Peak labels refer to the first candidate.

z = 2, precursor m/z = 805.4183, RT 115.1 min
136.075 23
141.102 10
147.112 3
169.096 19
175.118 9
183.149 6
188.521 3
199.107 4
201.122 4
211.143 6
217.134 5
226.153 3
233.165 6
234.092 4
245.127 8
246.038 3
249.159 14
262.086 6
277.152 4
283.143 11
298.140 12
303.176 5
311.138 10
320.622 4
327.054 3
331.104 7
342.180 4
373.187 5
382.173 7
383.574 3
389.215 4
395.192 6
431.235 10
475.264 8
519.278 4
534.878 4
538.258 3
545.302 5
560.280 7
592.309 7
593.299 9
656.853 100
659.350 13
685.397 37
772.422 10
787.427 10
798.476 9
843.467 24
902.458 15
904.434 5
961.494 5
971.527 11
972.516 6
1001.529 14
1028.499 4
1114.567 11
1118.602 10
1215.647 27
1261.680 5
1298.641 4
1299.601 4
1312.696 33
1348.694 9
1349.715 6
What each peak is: y1 +R 175.118, y5 431.235, y6 +E 560.280, y7 +V 659.350, y8 +L 772.422, y9 +A 843.467, y10 +Q 971.527, y11 +F 1118.602, y12 +P 1215.647, y13 +P 1312.696, y13(2+) 656.853, b2 +PA 169.096, b3 +E 298.140, b4 +P 395.192, a2 141.102, int. PF-CO 217.134, int. PF 245.127, int. PPF 342.180, int. PFQ 373.187
ID: PAEPPFQALVEAAGGR
Estimated confidence: confident
Other possibilities: n/a
Calculated monoisotopic mass: 1608.8260 Da | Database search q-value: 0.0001 | Observed mass: 1608.822 Da | Residues the ladder does not order: P1-A2, A12-G15

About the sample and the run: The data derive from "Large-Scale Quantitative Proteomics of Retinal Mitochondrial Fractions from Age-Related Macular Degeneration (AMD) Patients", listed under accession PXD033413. Sample origin: Homo sapiens. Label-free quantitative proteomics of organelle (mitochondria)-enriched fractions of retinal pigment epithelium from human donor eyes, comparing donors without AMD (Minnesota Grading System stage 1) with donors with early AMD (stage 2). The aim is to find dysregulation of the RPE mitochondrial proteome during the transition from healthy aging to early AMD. The sample: material: retinal pigment epithelium, organelle-enriched fraction; clinical group: no AMD (Minnesota Grading System stage 1). Peptides were generated by digestion with trypsin. Instrument for these spectra: Orbitrap Fusion Lumos.